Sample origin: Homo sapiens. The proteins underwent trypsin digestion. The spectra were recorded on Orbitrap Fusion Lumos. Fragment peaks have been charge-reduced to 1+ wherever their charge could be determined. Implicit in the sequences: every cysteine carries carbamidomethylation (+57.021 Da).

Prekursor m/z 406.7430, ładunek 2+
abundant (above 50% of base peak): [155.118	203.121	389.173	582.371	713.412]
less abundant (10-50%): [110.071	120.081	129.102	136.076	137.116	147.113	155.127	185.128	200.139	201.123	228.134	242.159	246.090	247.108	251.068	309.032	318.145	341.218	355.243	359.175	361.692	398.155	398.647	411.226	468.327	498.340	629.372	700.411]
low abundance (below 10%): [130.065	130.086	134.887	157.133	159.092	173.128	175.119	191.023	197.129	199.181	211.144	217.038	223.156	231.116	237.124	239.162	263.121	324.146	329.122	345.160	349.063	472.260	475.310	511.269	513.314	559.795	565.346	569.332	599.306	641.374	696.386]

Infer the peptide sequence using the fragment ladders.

The precursor at m/z 406.7430 with charge 2+ has a neutral mass of 811.471 Da.

y ions, from the C-terminus, starting at water plus a proton (19.018):
y1 155.127: +136.109 = K(+8.01)
y2 242.159: +87.032 = S
y3 355.243: +113.084 = L/I
y4 468.327: +113.084 = L/I
y5 582.371: +114.044 = N
y6 713.412: +131.041 = M
MH+ exceeds the last y ion by 99.07, corresponding to V

Series: b; read from: N-terminus; start: a proton (1.007):
b2 231.116: +230.109 = a gap, perhaps E + T, or M + V
b3 345.160: +114.044 = N

matched_peptide = VMNLISK(+8.01); calculated_mass = 811.472 Da. Telling L from I takes more than these masses.

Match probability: 0.99
Fragment annotation: 155.127: y1+; 242.159: y2+; 355.243: y3+; 468.327: y4+; 582.371: y5+; 713.412: y6+; 231.116: b2+; 345.160: b3+; 137.116: y1-H2O+; 565.346: y5-NH3+; 696.386: y6-NH3+; 203.121: a2+; 341.218: int NLI; 359.175: int MNL; 472.260: int MNLI